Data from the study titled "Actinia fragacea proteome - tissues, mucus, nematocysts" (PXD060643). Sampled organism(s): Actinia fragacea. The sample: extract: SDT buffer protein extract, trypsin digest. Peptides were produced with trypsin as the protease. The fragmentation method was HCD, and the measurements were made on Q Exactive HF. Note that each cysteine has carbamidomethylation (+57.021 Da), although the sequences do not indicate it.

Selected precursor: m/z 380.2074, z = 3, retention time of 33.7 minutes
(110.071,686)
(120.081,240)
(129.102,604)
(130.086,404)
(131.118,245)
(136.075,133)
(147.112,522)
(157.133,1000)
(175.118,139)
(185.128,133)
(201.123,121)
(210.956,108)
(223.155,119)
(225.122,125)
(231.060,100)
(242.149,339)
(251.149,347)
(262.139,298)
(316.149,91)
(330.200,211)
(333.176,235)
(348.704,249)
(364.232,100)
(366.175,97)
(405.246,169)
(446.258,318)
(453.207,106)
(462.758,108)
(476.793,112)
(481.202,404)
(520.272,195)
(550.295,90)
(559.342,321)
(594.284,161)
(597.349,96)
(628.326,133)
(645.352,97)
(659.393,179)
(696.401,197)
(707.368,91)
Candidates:
#1 VDDLHILADK (99%)
PTMs: none; Molecular formula: C50H83N13O17; Calculated monoisotopic mass: 1137.6030 Da; Mass error: -2.3 ppm; Share of listed intensity explained: 71%; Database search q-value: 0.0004; Observed mass: 1137.600 Da; Order not shown by the fragments: none
Peak labels: internal-LA-CO (157.133) | imm H (110.071) | y1-H2O+ (129.102) | y1+ (147.112) | y1-NH3+ (130.086) | internal-DDLH (481.202) | internal-LH (251.149) | y5+ (559.342) | y4+ (446.258) | y2+ (262.139) | y6++ (348.704) | y3+ (333.176) | y6+ (696.401) | y9++ (520.272) | y7++ (405.246) | internal-LA (185.128) | internal-LH-CO (223.155) | y8++ (462.758) | internal-LHI (364.232) | internal-DD (231.060) | internal-DLH (366.175) | y3-NH3+ (316.149)